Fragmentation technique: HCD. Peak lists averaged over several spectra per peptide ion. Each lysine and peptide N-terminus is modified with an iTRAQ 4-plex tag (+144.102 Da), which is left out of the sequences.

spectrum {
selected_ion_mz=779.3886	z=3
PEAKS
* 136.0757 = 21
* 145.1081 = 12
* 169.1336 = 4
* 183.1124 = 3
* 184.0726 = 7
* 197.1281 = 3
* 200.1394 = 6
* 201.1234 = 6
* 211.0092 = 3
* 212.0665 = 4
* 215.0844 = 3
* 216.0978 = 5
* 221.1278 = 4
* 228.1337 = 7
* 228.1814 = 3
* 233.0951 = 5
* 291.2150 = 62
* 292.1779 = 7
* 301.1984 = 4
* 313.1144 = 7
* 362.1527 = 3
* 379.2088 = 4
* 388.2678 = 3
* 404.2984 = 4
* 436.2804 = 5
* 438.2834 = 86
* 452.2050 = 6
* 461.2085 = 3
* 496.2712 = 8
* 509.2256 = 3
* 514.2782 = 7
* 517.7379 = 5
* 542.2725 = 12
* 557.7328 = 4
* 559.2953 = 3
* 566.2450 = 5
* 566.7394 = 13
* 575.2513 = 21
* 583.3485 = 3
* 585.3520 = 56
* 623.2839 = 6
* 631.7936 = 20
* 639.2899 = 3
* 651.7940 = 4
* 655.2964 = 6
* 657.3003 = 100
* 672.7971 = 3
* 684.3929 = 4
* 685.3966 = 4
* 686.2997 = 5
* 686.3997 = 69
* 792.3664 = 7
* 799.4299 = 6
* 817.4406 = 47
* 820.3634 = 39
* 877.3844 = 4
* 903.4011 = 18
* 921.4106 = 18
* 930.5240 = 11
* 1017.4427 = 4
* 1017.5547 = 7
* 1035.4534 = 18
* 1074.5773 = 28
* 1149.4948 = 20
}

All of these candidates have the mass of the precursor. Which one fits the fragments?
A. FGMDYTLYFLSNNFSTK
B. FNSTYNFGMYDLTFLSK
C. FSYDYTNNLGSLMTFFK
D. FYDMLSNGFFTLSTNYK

C, peptide FSYDYTNNLGSLMTFFK. b and y ions matched: 2 for A, 2 for B, 16 for C and 3 for D.

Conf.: secure
Matched peaks: imm Y = 136.08; whole tag = 145.11; int SL-H2O = 183.11; int NL-CO = 200.14; int SL = 201.12; int MT-H2O = 215.08; int TN = 216.10; int NL = 228.13; int MT = 233.10; y1 = 291.22; b1 = 292.18; b2 = 379.21; y2 = 438.28; a3 = 514.28; b3 = 542.27; y3 = 585.35; b4-H2O = 639.29; b4 = 657.30; y4 = 686.40; a5 = 792.37; y5-H2O = 799.43; y5 = 817.44; b5 = 820.36; b6-H2O = 903.40; b6 = 921.41; y6 = 930.52; b7-H2O = 1017.44; y7 = 1017.55; b7 = 1035.45; y8 = 1074.58; b8 = 1149.49